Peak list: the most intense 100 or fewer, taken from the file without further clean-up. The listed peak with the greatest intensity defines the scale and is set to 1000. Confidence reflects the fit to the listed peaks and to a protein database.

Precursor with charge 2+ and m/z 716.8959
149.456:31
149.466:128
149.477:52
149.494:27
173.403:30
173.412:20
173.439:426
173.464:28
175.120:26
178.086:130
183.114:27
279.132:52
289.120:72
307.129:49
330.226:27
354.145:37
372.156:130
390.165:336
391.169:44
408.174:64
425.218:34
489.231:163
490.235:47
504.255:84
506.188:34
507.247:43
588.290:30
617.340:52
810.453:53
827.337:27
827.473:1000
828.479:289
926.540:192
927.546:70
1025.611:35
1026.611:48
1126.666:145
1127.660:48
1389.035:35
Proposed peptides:
- (ac)-YTTVVPILGSGQR: 0.85
Chemical formula: C64H105N17O20 | Calculated monoisotopic mass: 1431.7722 Da | Matched intensity: 72% | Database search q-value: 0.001 | Protein match: Global transcriptional regulator CodY (codY, Q18BE1) | Protein's organism: Clostridioides difficile | Observed mass: 1431.777 Da | Order taken from the database: Y1-T2, P6-I7, G9-Q12
Marked peaks: 827.473 is y8 | 390.165 is b3-H2O | 828.479 is y8 isotope | 926.540 is y9 | 489.231 is b4-H2O | 1126.666 is y11 | 178.086 is a1 | 504.255 is y5 | 289.120 is b2-H2O | 927.546 is y9 isotope | 408.174 is b3 | 810.453 is y8-NH3 | 617.340 is y6 | 279.132 is a2 | 307.129 is b2 | 1127.660 is y11 isotope | 490.235 is b4-H2O isotope | 391.169 is b3-H2O isotope | 507.247 is b4 | 1025.611 is y10 | 175.120 is y1

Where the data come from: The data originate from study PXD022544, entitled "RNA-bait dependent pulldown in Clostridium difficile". Taxon: Clostridioides difficile 630. RNA-binding proteins of Clostridium difficile strain 630 were captured from cell lysate with biotinylated bait RNAs on streptavidin beads and identified by mass spectrometry. Sample details: strain: 630; material: cell lysate; extract: RNA-bait pull-down eluate (streptavidin beads). The digesting enzyme was trypsin. These are HCD spectra acquired on Orbitrap Fusion.